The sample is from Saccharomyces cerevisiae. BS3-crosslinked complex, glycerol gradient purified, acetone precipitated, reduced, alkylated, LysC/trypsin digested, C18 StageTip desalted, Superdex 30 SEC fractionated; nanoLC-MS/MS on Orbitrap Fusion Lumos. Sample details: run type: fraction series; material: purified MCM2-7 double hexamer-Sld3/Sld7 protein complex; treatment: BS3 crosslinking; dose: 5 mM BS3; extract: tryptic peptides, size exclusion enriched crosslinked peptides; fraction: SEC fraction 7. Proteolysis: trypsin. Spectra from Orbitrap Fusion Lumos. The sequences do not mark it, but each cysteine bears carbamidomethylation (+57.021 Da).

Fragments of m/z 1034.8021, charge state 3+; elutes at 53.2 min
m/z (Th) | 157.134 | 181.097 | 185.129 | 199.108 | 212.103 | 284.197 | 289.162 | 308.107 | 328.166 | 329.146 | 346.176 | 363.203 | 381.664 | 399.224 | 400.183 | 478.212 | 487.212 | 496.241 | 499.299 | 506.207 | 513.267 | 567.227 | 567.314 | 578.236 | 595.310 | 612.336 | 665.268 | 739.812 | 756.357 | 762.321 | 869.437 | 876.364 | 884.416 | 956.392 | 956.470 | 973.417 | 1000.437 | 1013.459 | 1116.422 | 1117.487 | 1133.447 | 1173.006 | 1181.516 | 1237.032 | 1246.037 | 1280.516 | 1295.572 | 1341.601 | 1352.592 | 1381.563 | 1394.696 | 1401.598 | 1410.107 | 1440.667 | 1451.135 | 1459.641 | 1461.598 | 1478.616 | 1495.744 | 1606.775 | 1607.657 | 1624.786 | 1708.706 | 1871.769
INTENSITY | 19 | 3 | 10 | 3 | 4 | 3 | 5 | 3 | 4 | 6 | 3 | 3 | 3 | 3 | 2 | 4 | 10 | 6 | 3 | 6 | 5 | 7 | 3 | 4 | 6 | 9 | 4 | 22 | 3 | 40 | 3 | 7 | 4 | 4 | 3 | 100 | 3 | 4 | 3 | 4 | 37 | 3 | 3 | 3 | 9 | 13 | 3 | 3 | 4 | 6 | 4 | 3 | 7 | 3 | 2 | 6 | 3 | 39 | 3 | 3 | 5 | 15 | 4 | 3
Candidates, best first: {"AIVDNVEQSFKYTEPTFCPNPSCENR": "99%"}
Mods: only the fixed ones
Precursor error: -0.5 ppm
Share of listed intensity explained: 94%
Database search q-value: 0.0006
Source protein: DNA replication licensing factor MCM6 (MCM6, P53091)
Location: 316-341
Taxon: Saccharomyces cerevisiae
Observed mass: 3101.384 Da
Residues the ladder does not order: A1-I2, C23-E24, N25-R26
Peak labels: [(157.134, "a2"), (181.097, "internal-PT-H2O"), (185.129, "b2"), (199.108, "internal-PT"), (212.103, "internal-PN"), (284.197, "b3"), (289.162, "y2"), (308.107, "internal-FC"), (328.166, "internal-PTF-H2O"), (329.146, "internal-VDN"), (346.176, "internal-PTF"), (363.203, "internal-SFK"), (381.664, "y6++"), (399.224, "b4"), (487.212, "y8++"), (496.241, "b5-NH3"), (506.207, "internal-PTFC"), (513.267, "b5"), (567.227, "y9++"), (578.236, "y4"), (595.310, "b6-NH3"), (612.336, "b6"), (665.268, "y5"), (739.812, "y12++"), (762.321, "y6"), (869.437, "b8"), (876.364, "y7"), (956.392, "y8-NH3"), (956.470, "b9"), (973.417, "y8"), (1000.437, "y16++"), (1116.422, "y9-NH3"), (1117.487, "y18++"), (1133.447, "y9"), (1173.006, "y19-NH3++"), (1181.516, "y19++"), (1237.032, "y20-H2O++"), (1246.037, "y20++"), (1280.516, "y10"), (1295.572, "y21++"), (1352.592, "y22++"), (1381.563, "y11"), (1394.696, "b12"), (1401.598, "y23-NH3++"), (1410.107, "y23++"), (1451.135, "y24-NH3++"), (1459.641, "y24++"), (1461.598, "y12-NH3"), (1478.616, "y12"), (1495.744, "b13"), (1606.775, "b14-H2O"), (1607.657, "y13"), (1624.786, "b14"), (1708.706, "y14"), (1871.769, "y15")]